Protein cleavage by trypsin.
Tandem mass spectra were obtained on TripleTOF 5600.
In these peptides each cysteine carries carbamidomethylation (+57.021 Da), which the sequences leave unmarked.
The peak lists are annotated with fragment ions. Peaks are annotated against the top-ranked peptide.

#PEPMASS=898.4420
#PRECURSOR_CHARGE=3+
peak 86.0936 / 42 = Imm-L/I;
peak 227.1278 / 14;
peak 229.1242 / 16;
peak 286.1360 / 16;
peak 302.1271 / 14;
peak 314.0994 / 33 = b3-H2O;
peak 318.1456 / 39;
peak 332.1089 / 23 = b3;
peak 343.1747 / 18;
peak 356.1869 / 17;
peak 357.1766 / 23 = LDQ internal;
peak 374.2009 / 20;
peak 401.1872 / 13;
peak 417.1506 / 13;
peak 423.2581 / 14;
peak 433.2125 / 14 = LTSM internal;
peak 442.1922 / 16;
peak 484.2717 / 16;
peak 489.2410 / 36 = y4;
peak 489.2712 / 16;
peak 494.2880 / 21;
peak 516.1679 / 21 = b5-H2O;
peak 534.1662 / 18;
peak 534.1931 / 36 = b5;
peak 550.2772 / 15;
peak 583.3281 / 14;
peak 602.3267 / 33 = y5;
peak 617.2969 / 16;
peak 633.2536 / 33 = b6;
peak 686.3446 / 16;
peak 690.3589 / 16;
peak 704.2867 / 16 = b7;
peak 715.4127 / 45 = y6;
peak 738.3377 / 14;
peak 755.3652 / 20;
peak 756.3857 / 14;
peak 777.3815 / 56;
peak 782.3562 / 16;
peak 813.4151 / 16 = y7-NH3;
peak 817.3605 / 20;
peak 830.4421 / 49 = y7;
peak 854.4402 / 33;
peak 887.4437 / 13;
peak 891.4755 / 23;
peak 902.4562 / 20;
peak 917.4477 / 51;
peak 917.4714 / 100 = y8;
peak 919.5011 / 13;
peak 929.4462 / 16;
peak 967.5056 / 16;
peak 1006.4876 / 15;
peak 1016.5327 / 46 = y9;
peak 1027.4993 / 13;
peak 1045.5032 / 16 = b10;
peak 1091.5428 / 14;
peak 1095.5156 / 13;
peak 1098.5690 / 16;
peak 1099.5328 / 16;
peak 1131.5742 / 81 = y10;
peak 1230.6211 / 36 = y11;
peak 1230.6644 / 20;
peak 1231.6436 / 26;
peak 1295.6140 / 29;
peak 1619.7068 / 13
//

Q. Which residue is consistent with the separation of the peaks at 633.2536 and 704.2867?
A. Gap of 71.0331 observed, consistent with residue mass 71.0371 for alanine (A).

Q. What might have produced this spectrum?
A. DDTMAVADILTSMVVDVSDLLDQAR [99%]

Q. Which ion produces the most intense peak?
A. What appears at m/z 917.4714 is y8, namely the last 8 residues (SDLLDQAR), charge 1+.

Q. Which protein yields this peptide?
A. Adenylosuccinate synthetase (purA, P0A7D6), residues 189 to 213.

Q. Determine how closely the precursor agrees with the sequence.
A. Calculated m/z: 898.4385; error: +3.9 ppm.

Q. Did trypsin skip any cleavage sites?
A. It has none.